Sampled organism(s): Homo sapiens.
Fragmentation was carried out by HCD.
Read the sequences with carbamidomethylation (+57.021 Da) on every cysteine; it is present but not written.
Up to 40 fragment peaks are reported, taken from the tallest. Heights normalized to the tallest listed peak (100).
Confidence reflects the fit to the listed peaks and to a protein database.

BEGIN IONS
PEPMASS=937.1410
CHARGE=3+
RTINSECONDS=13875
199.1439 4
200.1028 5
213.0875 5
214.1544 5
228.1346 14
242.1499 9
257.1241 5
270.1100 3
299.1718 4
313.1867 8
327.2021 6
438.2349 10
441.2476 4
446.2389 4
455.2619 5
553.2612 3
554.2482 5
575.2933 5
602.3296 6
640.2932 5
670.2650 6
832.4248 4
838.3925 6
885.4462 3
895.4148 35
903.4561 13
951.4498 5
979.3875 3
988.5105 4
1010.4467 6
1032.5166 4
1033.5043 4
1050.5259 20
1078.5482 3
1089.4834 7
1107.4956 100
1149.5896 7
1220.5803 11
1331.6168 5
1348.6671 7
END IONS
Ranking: {"VVQQFTEAFVQALQIPDGPTSDSGFK": 0.99}
Modified residues: none
Calculated monoisotopic mass: 2808.3970 Da
Mass error: +1.5 ppm
Intensity explained: 91%
Protein match: Importin-9 (IPO9, Q96P70)
Species: Homo sapiens
Measured neutral mass: 2808.401 Da
Labelled peaks: y11 1107.50 | y9 895.41 | b9 1050.53 | int(VQ) 228.13 | b8 903.46 | y12 1220.58 | y4 438.23 | int(LQ) 242.15 | int(QAL) 313.19 | b10 1149.59 | y11-H2O 1089.48 | y10 1010.45 | y8 838.39 | b5 602.33 | b3 327.20 | y13-NH3 1331.62 | int(QA) 200.10 | y6 640.29 | int(PD) 213.09 | int(LQ-CO) 214.15 | y11++ 554.25 | int(QQ) 257.12 | b4 455.26 | b2 199.14 | b7 832.42 | int(VQA) 299.17 | b9-H2O 1032.52 | int(QALQ) 441.25 | b9-NH3 1033.50 | int(AFVQ) 446.24 | b8-H2O 885.45 | int(PDG) 270.11 | y5 553.26